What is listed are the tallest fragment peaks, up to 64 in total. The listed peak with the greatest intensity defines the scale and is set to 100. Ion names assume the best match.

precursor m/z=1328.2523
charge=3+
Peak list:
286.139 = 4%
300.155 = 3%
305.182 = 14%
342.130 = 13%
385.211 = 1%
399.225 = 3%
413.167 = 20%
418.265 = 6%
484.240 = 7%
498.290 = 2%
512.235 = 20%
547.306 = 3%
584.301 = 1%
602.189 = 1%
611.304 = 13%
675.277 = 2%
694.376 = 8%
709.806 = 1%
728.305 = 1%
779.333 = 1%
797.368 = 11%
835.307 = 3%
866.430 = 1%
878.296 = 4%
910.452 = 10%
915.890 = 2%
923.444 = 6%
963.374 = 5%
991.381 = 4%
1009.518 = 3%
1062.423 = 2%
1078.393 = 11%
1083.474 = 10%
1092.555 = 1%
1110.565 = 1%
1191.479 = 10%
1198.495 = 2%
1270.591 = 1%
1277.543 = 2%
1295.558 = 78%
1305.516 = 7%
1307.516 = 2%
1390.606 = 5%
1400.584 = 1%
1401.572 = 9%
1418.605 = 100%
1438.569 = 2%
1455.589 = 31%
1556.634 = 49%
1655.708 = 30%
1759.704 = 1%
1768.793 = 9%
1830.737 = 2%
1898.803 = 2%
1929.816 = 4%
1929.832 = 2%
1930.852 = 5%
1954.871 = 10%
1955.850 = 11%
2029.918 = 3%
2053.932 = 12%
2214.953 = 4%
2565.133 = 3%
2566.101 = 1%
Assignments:
y3 305.182
y4 418.265
y5 547.306
y6 694.376
y8 866.430
y9 923.444
y10 1083.474
y11 1198.495
y12 1295.558
y13 1455.589
y13^2+ 728.305
y14 1556.634
y15 1655.708
y16 1768.793
y18 1954.871
y19 2053.932
y24 2565.133
b5 675.277
b6 835.307
b8 963.374
b9 1078.393
b10 1191.479
b11 1305.516
b12 1418.605
b12^2+ 709.806
b15 1759.704
b16 1830.737
b16^2+ 915.890
b17 1929.832
b20 2214.953
y12-H2O 1277.543
y13-NH3 1438.569
b12-H2O 1400.584
b12-NH3 1401.572
a12 1390.606
internal DAV 286.139
internal ADI 300.155
internal PED 342.130
internal DAVV 385.211
internal VGEI 399.225
internal PEDA 413.167
internal PEDAV 512.235
internal PDC[Carbamidomethyl]GGD 602.189
internal PEDAVV 611.304
Candidate: KEC[Carbamidomethyl]QEC[Carbamidomethyl]GADINIPEDAVVGEIVTC[Carbamidomethyl]PDC[Carbamidomethyl]GGDFEIASK
Match confidence: 99%
PTMs: carbamidomethylation on C3, carbamidomethylation on C6, carbamidomethylation on C24 and carbamidomethylation on C27 | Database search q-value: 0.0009 | Source protein: Putative lysine biosynthesis protein LysW (NVIE_016510, A0A060HH68) | Species: Nitrososphaera viennensis | Precursor neutral mass: 3981.735 Da | Stretches of unproven order: K1-E5, G7-A8, P13-D15, G19-E20, G29-D30, A34-K36

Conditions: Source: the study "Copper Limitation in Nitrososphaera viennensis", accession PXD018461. The sample was taken from Nitrososphaera viennensis EN76. Conditions of this sample: strain: EN76; material: cells; treatment: copper limitation (TETA chelator); time: 13 days; extract: TRIzol protein extract. Enzymatic digestion was performed using trypsin. Run on Q Exactive Plus. Peaks come from MaxQuant's processed lists, in which most multiply charged fragments are given as 1+.